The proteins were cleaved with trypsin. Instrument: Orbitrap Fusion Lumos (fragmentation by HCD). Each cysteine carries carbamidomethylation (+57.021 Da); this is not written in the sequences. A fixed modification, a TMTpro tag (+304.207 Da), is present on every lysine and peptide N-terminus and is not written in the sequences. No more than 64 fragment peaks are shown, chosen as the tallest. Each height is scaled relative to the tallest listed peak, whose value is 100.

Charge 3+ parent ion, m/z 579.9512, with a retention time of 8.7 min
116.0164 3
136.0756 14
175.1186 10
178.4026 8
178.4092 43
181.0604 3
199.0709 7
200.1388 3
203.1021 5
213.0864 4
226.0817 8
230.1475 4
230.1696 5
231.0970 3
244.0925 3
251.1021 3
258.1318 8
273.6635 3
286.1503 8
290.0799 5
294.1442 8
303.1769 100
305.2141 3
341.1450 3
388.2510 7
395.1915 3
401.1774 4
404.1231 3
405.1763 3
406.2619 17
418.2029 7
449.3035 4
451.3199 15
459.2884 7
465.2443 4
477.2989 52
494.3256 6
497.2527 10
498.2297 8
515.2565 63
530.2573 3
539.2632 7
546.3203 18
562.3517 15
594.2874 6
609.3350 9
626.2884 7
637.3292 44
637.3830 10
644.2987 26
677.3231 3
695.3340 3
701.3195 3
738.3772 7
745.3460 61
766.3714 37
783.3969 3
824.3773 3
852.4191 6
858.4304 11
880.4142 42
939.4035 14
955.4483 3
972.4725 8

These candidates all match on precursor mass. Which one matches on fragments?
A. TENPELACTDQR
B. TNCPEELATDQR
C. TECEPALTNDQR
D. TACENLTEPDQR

The answer is D. Matches among the b and y ions: 4 for A, 4 for B, 6 for C and 14 for D.

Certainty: confident, 99%
Assigned peaks:
ion	m/z
y2	303.1769
y4	515.2565
y6	745.3460
b2	477.2989
b3	637.3292
b5	880.4142
b4	766.3714
y5	644.2987
b1	406.2619
y7	858.4304
y1	175.1186
a3	609.3350
y8	972.4725
internal EN-18	226.0817
y4-17	498.2297
y2-17	286.1503
y4^2	258.1318
y3	418.2029
y5-18	626.2884
a4	738.3772
b2-18	459.2884
a5	852.4191
internal CE	290.0799
internal TE-28	203.1021
a2	449.3035
y3-17	401.1774
internal PD	213.0864
internal PDQ	341.1450
internal CEN	404.1231
internal EN	244.0925
internal TE	231.0970
tag ion	305.2141
y8-17	955.4483